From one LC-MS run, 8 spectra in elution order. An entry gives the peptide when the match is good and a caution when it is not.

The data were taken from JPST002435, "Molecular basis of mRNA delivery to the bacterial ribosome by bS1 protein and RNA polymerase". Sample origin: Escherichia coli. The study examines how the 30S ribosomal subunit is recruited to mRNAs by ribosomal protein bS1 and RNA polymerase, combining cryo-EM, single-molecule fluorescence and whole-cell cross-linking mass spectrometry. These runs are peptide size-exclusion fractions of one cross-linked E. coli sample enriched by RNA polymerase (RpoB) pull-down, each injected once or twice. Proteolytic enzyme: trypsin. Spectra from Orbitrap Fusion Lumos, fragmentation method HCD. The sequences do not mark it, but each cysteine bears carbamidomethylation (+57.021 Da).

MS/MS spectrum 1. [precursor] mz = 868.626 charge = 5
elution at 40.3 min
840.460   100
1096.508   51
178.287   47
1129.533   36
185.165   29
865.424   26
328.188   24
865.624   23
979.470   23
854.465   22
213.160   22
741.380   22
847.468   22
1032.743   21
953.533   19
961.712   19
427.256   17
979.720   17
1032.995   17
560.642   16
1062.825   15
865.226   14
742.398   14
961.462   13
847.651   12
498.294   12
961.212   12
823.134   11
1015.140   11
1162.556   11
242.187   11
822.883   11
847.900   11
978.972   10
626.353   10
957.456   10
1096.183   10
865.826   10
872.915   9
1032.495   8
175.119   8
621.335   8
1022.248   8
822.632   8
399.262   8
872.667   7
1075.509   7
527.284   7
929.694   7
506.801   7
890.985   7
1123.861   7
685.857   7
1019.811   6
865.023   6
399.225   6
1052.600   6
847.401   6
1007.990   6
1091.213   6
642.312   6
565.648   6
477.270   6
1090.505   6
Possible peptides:
- LVDVAQDLVVTE(+14.02)DDCGTHEGIMM(+15.99)TPVIEGGDVKEPLRDR	10%
- LVDVAQDLVVTE(+14.02)DDCGTHEGIM(+15.99)MTPVIEGGDVKEPLRDR	10%
- LVDVAQDLVVTEDDCGTHE(+14.02)GIM(+15.99)MTPVIEGGDVKEPLRDR	10%
Ions assigned for the first candidate: 175.119 y1, 185.165 a2, 213.160 b2, 328.188 b3, 399.225 int VIEG, 399.262 a4, 427.256 b4, 498.294 b5, 506.801 y8^2, 560.642 y15^3, 621.335 y11^2, 626.353 b6, 685.857 y12^2, 741.380 b7, 742.398 y13^2, 840.460 y15^2, 854.465 b8, 865.023 prec-18^5, 865.226 prec-17^5, 865.424 prec-17^5 M+1, 865.624 prec-17^5 M+2, 865.826 prec-17^5 M+3, 890.985 y16^2, 953.533 b9, 1015.140 y27^3, 1052.600 b10, 1062.825 y28^3, 1096.508 y29^3, 1129.533 y30^3, 1162.556 y31^3

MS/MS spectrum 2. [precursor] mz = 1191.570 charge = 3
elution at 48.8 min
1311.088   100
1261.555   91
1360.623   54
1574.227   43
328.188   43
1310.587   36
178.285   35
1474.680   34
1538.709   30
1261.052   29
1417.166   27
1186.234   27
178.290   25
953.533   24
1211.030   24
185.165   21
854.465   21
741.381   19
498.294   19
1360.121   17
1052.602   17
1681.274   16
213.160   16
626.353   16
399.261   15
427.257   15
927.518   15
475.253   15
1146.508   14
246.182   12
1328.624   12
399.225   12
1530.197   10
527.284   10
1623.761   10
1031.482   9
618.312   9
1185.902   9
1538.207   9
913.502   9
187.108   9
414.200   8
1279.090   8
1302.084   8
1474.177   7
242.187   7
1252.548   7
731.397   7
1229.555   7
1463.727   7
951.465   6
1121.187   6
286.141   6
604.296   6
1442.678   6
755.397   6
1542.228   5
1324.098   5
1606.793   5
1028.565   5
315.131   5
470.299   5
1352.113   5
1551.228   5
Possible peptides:
- LVDVAQDLVVTEDDCGTHEGIMM(+15.99)TPVIE(+14.02)GGDVK	20%
- LVDVAQDLVVTEDDCGTHEGIM(+15.99)MTPVIE(+14.02)GGDVK	20%
Ions assigned for the first candidate: 185.165 a2, 213.160 b2, 246.182 y2, 286.141 int DVA, 315.131 int AQD, 328.188 b3, 399.261 a4, 414.200 int DVAQ, 427.257 b4, 470.299 a5, 475.253 y5, 498.294 b5, 618.312 y6, 626.353 b6, 731.397 y7, 741.381 b7, 854.465 b8, 927.518 y9, 953.533 b9, 1028.565 y10, 1052.602 b10, 1185.902 prec-17^3, 1186.234 prec-17^3 M+1, 1252.548 y23-17^2, 1261.052 y23^2, 1302.084 y24-17^2, 1310.587 y24^2, 1311.088 y24^2 M+1, 1360.121 y25^2, 1474.177 y27^2, 1538.207 y28^2, 1538.709 y28^2 M+1

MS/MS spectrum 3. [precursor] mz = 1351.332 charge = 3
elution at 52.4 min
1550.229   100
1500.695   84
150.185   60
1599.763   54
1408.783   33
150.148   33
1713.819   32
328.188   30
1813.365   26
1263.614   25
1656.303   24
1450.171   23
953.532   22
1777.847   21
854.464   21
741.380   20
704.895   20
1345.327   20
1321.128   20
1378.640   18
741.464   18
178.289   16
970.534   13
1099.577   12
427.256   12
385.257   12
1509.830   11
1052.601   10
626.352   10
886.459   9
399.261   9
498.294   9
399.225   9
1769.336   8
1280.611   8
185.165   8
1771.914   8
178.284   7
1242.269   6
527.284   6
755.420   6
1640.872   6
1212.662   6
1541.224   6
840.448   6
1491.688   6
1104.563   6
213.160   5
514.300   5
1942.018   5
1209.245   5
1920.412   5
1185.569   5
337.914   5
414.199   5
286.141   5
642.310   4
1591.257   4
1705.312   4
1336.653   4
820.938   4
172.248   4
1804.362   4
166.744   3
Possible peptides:
- LVDVAQDLVVTE(+14.02)DDCGTHEGIMMTPVIEGGDVKEPLR	85%
Chemical formula: C172H283N45O61S3; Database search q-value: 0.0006; Species: Escherichia coli
Ions assigned: 185.165 a2, 213.160 b2, 286.141 int DVA, 328.188 b3, 385.257 y3, 399.225 int VIEG, 399.261 a4, 414.199 int DVAQ, 427.256 b4, 498.294 b5, 514.300 y4, 626.352 b6, 704.895 y13^2, 741.380 b7, 741.464 y6, 755.420 y14^2, 820.938 y15^2, 854.464 b8, 886.459 y16^2, 953.532 b9, 970.534 y9, 1052.601 b10, 1099.577 y10, 1104.563 y20^2, 1212.662 y11, 1242.269 y34^3, 1263.614 y23^2, 1280.611 y35^3, 1321.128 y24^2, 1345.327 prec-18^3, 1378.640 y25^2, 1408.783 y13, 1450.171 y26^2, 1491.688 y27-18^2, 1500.695 y27^2, 1509.830 y14, 1541.224 y28-18^2, 1550.229 y28^2, 1591.257 y29-17^2, 1599.763 y29^2, 1640.872 y15, 1656.303 y30^2, 1705.312 y31-17^2, 1713.819 y31^2, 1769.336 y32-17^2, 1771.914 y16, 1777.847 y32^2, 1804.362 y33-18^2, 1813.365 y33^2, 1920.412 y35^2, 1942.018 y18

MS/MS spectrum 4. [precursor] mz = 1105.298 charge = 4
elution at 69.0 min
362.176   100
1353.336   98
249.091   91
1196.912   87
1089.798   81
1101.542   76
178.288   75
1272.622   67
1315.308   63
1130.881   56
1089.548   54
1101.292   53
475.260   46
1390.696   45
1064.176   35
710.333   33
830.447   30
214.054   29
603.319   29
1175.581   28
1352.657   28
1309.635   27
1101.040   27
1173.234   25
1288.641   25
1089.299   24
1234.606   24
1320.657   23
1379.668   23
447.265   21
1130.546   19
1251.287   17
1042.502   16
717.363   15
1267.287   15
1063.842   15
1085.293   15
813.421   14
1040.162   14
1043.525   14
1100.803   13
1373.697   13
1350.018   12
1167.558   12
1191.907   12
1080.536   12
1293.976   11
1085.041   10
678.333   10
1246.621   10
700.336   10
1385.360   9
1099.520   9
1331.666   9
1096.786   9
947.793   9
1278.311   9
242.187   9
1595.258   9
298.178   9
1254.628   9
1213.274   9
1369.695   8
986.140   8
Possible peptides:
- TM(+15.99)LLQNIAQSIAYNHPDCVLM(+31.99)VLLIDERPEEVTEMQR	20%
- TM(+15.99)LLQNIAQSIAYNHPDCVLMVLLIDERPEEVTEM(+31.99)QR	20%
Ions assigned for the first candidate: 249.091 b2, 298.178 b3-64, 362.176 b3, 447.265 a4, 475.260 b4, 603.319 b5, 700.336 b6-17, 717.363 b6, 813.421 b7-17, 830.447 b7, 947.793 y23^3, 1040.162 y25^3, 1063.842 y26^3, 1064.176 y26^3 M+1, 1089.299 prec-64^4, 1089.548 prec-64^4 M+1, 1089.798 prec-64^4 M+2, 1100.803 prec-18^4, 1101.040 prec-17^4, 1101.292 prec-17^4 M+1, 1101.542 y27^3, 1130.546 y28^3, 1130.881 y28^3 M+1, 1173.234 y29^3, 1196.912 y30^3, 1234.606 y31^3, 1246.621 y20^2, 1272.622 y32^3, 1315.308 y33^3, 1352.657 y22^2, 1390.696 y35^3, 1595.258 y26^2

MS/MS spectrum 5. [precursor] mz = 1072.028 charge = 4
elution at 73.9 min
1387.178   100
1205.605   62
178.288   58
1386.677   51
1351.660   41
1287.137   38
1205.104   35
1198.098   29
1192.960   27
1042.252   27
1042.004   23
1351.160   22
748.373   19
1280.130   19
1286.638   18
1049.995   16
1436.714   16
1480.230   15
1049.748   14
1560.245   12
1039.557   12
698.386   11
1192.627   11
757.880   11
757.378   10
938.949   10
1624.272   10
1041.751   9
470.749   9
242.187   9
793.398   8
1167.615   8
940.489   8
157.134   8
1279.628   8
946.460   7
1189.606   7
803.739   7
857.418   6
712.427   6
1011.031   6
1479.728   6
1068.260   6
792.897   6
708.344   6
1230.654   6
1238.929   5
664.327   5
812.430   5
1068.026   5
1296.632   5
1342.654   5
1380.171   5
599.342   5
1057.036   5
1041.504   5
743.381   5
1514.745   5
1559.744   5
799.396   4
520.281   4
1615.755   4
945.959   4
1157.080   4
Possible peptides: no reliable match

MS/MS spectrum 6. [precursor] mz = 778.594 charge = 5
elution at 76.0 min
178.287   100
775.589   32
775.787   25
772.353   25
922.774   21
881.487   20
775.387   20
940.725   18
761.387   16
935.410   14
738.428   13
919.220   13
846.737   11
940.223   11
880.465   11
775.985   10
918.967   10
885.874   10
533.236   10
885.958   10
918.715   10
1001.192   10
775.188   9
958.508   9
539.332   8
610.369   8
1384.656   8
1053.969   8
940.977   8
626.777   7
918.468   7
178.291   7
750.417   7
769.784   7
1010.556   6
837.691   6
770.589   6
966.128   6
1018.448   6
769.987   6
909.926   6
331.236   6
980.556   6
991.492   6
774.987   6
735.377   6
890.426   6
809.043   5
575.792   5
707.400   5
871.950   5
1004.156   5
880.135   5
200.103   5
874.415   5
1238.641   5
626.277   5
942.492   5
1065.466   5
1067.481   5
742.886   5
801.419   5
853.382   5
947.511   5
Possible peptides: unknown

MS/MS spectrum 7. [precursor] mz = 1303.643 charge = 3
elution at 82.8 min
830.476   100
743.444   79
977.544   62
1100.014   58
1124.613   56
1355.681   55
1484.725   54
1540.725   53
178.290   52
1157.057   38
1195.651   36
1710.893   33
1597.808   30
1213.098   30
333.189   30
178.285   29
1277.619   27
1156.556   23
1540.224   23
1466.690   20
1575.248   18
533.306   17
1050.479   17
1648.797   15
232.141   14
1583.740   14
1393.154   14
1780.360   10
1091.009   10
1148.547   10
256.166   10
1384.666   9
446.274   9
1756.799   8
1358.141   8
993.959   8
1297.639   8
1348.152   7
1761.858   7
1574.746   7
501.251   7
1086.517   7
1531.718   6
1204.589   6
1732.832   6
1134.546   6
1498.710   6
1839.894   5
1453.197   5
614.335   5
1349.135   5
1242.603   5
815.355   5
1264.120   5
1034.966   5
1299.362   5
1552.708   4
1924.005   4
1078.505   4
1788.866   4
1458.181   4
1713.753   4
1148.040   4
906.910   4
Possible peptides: unknown

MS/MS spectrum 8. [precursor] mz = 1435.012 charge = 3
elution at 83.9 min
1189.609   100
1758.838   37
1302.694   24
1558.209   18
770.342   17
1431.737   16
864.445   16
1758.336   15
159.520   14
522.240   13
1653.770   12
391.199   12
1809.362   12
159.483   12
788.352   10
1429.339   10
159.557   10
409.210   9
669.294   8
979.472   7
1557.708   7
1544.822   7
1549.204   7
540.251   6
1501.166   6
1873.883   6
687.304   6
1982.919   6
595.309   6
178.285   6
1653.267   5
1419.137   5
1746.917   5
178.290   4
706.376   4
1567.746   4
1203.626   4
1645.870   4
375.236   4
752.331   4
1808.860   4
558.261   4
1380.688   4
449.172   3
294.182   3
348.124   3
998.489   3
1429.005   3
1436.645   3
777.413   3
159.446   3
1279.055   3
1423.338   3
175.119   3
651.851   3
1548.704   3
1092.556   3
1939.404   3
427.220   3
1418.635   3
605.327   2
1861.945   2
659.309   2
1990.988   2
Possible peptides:
- EPISMETPIGDDE(+14.02)DSHLGDFIEDTTLELPLDSATTESLR	35%
- EPISMETPIGD(+14.02)DEDSHLGDFIEDTTLELPLDSATTESLR	15%
- EPISMETPIGDD(+14.02)EDSHLGDFIEDTTLELPLDSATTESLR	15%
- EPISMETPIGDDED(+14.02)SHLGDFIEDTTLELPLDSATTESLR	15%
Species: Escherichia coli
Ions assigned for the first candidate: 175.119 y1, 348.124 int SME, 375.236 y3, 409.210 b4-18, 427.220 b4, 449.172 int SMET, 540.251 b5-18, 558.261 b5, 595.309 y11^2, 605.327 y5, 651.851 y12^2, 659.309 a6, 669.294 b6-18, 687.304 b6, 706.376 y6, 770.342 b7-18, 777.413 y7, 788.352 b7, 864.445 y8, 979.472 y9, 998.489 b9, 1092.556 y10, 1189.609 y11, 1279.055 b23^2, 1302.694 y12, 1380.688 y25^2, 1429.005 prec-18^3, 1429.339 prec-17^3, 1431.737 y13, 1436.645 b26^2, 1501.166 b27^2, 1544.822 y14, 1548.704 b28-18^2, 1549.204 b28-18^2 M+1, 1557.708 b28^2, 1558.209 b28^2 M+1, 1645.870 y15, 1653.267 y30^2, 1653.770 b30-18^2, 1746.917 y16, 1758.336 y32^2, 1758.838 y32^2 M+1, 1808.860 y33^2, 1809.362 y33^2 M+1, 1861.945 y17, 1990.988 y18